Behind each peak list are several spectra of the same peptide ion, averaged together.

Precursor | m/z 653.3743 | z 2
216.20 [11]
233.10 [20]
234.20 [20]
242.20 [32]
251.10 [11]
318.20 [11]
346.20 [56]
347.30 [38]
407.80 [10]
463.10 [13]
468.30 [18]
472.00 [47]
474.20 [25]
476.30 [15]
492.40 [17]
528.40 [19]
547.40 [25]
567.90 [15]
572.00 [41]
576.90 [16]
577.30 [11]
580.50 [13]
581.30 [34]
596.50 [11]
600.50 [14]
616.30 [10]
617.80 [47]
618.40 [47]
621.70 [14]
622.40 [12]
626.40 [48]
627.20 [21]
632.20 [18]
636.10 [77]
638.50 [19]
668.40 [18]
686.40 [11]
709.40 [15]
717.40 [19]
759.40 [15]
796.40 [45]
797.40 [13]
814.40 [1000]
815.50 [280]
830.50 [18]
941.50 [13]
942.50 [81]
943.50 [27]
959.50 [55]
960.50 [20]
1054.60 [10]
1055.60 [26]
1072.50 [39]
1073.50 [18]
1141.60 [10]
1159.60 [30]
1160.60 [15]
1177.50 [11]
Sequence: YSLKPVAAELSK
Estimated confidence: 99%
Modified residues: none; Formula: C60H100N14O18; Share of listed intensity explained: 68%; Bond coverage: 7 of 11; Stretches of unproven order: Y1-L3, P5-V6, A8-E9
Peak assignments:
* 346.20 = b3-H2O
* 472.00 = y9 2+
* 474.20 = b4-H2O
* 547.40 = y5
* 618.40 = y6
* 796.40 = y8-H2O
* 814.40 = y8
* 815.50 = y8 iso1
* 942.50 = y9
* 943.50 = y9 iso1
* 959.50 = b9
* 960.50 = b9 iso1
* 1072.50 = b10
* 1073.50 = b10 iso1
* 1159.60 = b11
* 1160.60 = b11 iso1

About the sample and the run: Organism: Schizosaccharomyces pombe. Fragmentation by CID. Fragment masses are of low resolution, good to about 0.5 m/z.